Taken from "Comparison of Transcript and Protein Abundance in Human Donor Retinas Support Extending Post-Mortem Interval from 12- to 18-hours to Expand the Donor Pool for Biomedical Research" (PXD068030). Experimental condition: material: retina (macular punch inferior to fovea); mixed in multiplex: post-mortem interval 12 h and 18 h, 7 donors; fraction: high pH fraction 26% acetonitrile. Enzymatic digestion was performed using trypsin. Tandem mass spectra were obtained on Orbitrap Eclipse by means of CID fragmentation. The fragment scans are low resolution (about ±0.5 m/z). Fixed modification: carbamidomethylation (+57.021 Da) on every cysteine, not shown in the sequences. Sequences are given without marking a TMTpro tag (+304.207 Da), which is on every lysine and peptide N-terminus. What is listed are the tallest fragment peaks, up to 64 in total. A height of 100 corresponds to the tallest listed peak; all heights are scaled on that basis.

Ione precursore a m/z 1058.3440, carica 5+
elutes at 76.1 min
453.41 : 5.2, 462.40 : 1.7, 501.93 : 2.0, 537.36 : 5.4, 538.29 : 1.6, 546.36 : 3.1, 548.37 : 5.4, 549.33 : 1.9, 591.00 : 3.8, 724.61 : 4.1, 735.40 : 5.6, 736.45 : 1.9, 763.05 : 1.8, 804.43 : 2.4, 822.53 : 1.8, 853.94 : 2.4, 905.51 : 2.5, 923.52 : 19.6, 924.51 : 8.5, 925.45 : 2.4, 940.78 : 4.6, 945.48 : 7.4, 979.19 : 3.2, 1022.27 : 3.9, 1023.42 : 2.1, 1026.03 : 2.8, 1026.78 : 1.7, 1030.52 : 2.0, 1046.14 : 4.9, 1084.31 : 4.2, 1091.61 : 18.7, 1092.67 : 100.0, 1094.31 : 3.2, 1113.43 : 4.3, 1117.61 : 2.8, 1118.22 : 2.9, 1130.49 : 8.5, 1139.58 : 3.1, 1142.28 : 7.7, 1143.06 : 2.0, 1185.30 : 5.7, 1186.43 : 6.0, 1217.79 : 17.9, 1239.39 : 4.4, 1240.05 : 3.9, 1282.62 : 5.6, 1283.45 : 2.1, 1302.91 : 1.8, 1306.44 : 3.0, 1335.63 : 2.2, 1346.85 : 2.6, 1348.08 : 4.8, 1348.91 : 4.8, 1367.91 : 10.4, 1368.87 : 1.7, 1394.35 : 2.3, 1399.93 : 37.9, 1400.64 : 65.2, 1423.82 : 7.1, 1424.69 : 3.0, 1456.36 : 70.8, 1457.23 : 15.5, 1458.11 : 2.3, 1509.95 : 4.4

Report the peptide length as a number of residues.
Its length is 38 residues.

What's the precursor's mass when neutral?
The neutral mass is 5286.684 Da, from (m/z − 1.00728) × 5.

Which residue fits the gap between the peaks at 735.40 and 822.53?
The gap is 87.13, which matches serine (S), residue mass 87.03.

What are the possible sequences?
TMPTSTPAPPSAEYESSVSEDFLSSVDEENKADEAKPK
Confidence: confident, 98%

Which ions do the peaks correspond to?
- 1399.93: y30(3+) or b24-H2O(2+)
- 923.52: b6
- 1091.61: b8
- 924.51: b6 M+1
- 735.40: b4
- 548.37: y2
- 537.36: b2
- 591.00: y5(2+)
- 905.51: b6-H2O
- 804.43: b5-H2O
- 736.45: b4 M+1
- 549.33: y2 M+1
- 822.53: b5
- 538.29: b2 M+1

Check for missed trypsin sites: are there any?
Missed sites: 1, after K31.

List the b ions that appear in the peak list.
b2, b4, b5, b6 and b8.

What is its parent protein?
Ankyrin-2 (ANK2, Q01484), residues 3308 to 3345.

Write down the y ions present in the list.
y2 and y5.